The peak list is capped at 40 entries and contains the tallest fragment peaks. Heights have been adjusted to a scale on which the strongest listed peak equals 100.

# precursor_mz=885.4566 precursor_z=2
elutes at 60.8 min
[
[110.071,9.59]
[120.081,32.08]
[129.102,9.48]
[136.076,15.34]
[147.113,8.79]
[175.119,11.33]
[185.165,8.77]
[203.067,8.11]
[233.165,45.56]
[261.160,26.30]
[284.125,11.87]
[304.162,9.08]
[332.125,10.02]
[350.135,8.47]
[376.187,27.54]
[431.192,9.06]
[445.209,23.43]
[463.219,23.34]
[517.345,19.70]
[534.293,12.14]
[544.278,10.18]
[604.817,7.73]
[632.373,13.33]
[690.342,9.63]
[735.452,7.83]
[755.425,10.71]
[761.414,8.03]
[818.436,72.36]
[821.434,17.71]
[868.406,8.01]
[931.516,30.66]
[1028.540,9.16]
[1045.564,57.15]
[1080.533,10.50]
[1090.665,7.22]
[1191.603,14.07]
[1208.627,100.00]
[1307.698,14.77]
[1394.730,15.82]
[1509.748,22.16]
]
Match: LFDSVYNLGEDTIRK
Chance of being right: 0.99
Also possible: none in contention
Formula: C79H124N20O26; Calculated mass: 1768.8996 Da; Intensity explained: 82%; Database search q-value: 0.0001; Protein's organism: Dehalobacter restrictus; Residues the ladder does not order: L1-F2, T12-R14
Annotated peaks:
imm F	120.081
y1-H2O	129.102
imm Y	136.076
y1	147.113
internal DS	203.067
a2	233.165
b2	261.160
internal FDS-H2O	332.125
internal FDS	350.135
b3	376.187
b4-H2O	445.209
b4	463.219
y4	517.345
b5-H2O	544.278
y10++	604.817
y5	632.373
y6	761.414
y7	818.436
y8	931.516
y9-NH3	1028.540
y9	1045.564
y10-NH3	1191.603
y10	1208.627
y11	1307.698
y12	1394.730
y13	1509.748

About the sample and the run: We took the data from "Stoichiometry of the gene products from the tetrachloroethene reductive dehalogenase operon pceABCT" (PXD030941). In terms of species, the sample is from Dehalobacter restrictus. Digestion: trypsin. Recorded with HCD fragmentation (instrument: Orbitrap Exploris 480).